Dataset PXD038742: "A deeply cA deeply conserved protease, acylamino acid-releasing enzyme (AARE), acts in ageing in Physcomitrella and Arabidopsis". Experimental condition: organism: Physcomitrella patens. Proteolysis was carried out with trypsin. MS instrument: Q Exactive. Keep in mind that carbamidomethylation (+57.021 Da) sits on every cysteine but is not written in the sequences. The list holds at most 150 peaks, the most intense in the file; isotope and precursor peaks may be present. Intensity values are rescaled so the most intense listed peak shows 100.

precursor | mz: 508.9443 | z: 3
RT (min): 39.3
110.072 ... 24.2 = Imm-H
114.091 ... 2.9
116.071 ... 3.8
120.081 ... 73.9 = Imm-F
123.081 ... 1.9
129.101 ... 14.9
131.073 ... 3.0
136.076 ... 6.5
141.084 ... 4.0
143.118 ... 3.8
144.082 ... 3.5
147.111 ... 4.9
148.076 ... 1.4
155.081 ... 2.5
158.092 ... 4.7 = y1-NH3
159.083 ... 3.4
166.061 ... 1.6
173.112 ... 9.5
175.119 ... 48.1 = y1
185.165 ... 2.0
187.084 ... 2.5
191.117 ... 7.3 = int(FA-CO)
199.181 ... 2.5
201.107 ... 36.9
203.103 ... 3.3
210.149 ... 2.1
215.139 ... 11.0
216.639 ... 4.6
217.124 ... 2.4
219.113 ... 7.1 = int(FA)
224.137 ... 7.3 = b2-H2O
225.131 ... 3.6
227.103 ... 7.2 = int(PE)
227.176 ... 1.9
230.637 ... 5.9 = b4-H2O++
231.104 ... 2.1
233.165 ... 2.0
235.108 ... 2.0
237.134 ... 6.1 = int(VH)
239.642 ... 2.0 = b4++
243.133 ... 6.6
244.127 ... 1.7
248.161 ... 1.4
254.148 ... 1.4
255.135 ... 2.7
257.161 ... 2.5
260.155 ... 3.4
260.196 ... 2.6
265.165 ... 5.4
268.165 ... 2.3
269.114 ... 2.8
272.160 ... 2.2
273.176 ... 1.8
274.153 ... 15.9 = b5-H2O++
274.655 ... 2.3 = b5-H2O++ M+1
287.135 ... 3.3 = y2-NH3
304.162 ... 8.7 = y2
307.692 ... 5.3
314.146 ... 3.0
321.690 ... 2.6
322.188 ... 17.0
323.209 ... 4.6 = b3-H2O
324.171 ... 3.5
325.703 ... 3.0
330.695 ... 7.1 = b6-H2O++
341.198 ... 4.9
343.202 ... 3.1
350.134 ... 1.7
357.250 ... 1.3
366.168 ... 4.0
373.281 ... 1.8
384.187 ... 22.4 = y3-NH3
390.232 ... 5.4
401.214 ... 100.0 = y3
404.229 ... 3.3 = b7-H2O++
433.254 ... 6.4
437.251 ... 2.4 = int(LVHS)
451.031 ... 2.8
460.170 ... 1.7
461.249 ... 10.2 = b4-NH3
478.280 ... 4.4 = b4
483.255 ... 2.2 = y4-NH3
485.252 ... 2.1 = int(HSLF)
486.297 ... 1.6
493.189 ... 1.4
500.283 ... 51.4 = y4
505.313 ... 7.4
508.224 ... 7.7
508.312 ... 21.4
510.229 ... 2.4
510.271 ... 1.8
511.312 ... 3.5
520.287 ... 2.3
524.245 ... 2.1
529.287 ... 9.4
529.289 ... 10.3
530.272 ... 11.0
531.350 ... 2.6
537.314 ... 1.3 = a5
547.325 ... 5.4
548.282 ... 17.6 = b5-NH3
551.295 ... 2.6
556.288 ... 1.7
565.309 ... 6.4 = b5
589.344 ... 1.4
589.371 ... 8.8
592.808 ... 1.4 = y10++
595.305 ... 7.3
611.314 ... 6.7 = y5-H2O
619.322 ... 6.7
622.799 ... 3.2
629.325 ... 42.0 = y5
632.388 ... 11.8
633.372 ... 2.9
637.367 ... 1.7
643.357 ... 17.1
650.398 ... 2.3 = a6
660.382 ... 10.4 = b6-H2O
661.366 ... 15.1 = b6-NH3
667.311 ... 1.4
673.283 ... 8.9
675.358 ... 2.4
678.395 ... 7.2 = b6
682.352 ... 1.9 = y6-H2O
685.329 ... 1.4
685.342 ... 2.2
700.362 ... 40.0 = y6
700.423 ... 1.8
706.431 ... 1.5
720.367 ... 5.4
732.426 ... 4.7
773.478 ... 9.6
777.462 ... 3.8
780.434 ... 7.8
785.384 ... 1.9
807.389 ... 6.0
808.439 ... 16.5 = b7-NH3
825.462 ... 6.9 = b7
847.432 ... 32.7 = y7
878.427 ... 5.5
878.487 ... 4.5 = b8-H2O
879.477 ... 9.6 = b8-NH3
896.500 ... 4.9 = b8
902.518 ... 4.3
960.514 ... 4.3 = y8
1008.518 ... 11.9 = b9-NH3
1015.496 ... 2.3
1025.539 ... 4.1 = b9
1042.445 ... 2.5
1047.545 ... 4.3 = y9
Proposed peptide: QLVHSLFAEVPER (confident)
PTMs: none
Mass error: +0.9 ppm
Explained intensity: 59%
Cleavages seen: 10 of 12
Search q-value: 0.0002
Neutral mass: 1523.811 Da